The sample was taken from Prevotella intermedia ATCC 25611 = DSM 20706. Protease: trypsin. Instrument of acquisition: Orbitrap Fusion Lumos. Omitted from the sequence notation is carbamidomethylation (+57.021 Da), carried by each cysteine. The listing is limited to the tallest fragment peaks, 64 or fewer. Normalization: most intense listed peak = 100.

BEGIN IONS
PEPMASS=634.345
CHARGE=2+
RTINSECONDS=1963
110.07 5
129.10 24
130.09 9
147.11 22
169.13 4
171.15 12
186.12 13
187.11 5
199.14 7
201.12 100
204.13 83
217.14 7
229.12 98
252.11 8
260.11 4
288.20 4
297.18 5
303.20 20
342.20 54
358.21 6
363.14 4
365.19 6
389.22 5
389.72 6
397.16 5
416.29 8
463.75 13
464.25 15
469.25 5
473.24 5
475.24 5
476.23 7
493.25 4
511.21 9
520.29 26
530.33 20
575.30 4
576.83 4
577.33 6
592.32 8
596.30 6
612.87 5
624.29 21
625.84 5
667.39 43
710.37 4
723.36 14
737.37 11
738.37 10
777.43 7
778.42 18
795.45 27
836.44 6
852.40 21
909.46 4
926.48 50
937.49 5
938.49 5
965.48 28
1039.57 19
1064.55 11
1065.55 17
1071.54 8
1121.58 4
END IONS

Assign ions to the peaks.
110.07  imm(H)
129.10  y1-H2O
130.09  y1-NH3
147.11  y1
186.12  y2-H2O
187.11  y2-NH3
201.12  a2
204.13  y2
229.12  b2
252.11  int HN
260.11  int MQ
303.20  y3
342.20  b3
365.19  int HNL
389.72  y7-NH3^2
397.16  int MQH
416.29  y4
463.75  y8^2
473.24  b4
493.25  int QHNL
511.21  int MQHN
520.29  y9^2
530.33  y5
576.83  y10^2
625.84  precursor-NH3^2
667.39  y6
710.37  a6
738.37  b6
778.42  y7-NH3
795.45  y7
852.40  b7
909.46  y8-NH3
926.48  y8
937.49  a8
965.48  b8
1039.57  y9
1064.55  b9
1121.58  b10

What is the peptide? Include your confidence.
1. DLLMQHNLVGK (prob. 99%)